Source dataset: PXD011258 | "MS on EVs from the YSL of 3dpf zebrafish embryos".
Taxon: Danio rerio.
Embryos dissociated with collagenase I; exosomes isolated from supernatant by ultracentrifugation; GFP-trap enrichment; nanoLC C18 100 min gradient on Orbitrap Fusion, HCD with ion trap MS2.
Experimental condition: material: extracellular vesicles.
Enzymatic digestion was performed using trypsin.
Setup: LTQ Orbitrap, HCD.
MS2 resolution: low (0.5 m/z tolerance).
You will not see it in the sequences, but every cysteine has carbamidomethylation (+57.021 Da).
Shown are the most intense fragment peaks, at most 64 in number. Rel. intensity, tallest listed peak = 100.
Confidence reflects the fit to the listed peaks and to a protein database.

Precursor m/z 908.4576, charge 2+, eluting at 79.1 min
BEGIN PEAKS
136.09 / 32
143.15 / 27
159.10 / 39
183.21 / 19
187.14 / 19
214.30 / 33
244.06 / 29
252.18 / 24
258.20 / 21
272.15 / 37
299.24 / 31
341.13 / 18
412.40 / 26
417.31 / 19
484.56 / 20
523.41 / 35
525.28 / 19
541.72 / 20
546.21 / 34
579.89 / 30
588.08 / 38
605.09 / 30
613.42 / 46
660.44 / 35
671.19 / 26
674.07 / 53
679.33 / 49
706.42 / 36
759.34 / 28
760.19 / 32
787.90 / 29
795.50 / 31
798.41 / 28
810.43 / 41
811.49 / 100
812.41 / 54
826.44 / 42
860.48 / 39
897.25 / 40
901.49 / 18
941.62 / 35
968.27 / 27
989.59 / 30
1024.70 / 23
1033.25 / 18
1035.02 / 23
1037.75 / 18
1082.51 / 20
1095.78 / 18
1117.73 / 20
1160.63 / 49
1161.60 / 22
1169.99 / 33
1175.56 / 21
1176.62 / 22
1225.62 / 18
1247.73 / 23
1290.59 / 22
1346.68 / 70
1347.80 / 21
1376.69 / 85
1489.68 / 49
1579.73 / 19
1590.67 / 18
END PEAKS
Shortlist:
1) GVGIISEGNETVDDIAAR, 0.90
PTMs: none
Molecular formula: C75H126N22O30
Monoisotopic mass: 1814.9010 Da
Precursor error: -0.2 ppm
Matched intensity: 23%
Neutral mass: 1814.901 Da
Fragment assignments:
214.30,b3+
299.24,y3-H2O+ or a4+
412.40,a5+ or y4-H2O+
660.44,y6+
759.34,y7+
810.43,b9-NH3+
860.48,y8+
989.59,y9+
1160.63,y11+
1161.60,y11+ isotope
1376.69,y13+
1489.68,y14+